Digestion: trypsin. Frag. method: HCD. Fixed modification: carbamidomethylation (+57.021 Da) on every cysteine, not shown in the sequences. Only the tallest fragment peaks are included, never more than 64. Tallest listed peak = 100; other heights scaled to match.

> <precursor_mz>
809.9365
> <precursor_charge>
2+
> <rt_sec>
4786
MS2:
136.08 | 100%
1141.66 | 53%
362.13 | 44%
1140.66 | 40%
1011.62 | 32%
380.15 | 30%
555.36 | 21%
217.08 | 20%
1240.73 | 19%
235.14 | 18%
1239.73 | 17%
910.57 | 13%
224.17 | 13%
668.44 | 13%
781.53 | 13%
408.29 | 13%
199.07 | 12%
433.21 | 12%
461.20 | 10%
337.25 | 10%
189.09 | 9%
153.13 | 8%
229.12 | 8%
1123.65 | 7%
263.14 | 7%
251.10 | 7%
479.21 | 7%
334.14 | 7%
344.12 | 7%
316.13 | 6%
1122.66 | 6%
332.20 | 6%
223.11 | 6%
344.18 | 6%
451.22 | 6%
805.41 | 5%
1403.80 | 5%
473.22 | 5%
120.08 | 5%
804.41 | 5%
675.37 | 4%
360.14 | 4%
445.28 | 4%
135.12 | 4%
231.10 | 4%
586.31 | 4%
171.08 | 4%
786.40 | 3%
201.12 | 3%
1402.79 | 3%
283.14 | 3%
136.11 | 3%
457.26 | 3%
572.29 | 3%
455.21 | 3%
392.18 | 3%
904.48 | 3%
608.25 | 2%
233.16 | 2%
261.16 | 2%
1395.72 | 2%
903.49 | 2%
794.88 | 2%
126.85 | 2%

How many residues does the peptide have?
The peptide has 14 residues.

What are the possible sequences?
ESYVETELIFALAK(+6) (confidence 0.99)

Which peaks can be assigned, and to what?
y1 153.13; y2 224.17; y3 337.25; y4 408.29; y5 555.36; y6 668.44; y7 781.53; y8 910.57; y9 1011.62; y10 1140.66; y11 1239.73; y12 1402.79; b2 217.08; b3 380.15; b4 479.21; b5 608.25; b12 1395.72; y1-H2O 135.12; y1-NH3 136.11; y10-H2O 1122.66; b2-H2O 199.07; b3-H2O 362.13; b4-H2O 461.20; a2 189.09; a4 451.22; int VE-CO 201.12; int SY-CO 223.11; int VE 229.12; int ET 231.10; int IF-CO 233.16; int YV-CO 235.14; int SY 251.10; int IF 261.16; int YV 263.14; int IFA 332.20; int TEL 344.18; int ETE 360.14; int YVE 392.18; int LIFA 445.28; int TELI 457.26; int ETEL 473.22; imm(F) 120.08; imm(Y) 136.08; y10-H2O M+1 1123.65; y10 M+1 1141.66; y11 M+1 1240.73; y12 M+1 1403.80

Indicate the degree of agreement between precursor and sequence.
The calculated value is m/z 809.9371, and the resulting error is -0.8 ppm.

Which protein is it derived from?
Clathrin heavy chain 1 (CLTC, Q00610), residues 1166 to 1179.

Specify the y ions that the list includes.
y1, y2, y3, y4, y5, y6, y7, y8, y9, y10, y11 and y12.

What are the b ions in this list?
b2, b3, b4, b5 and b12.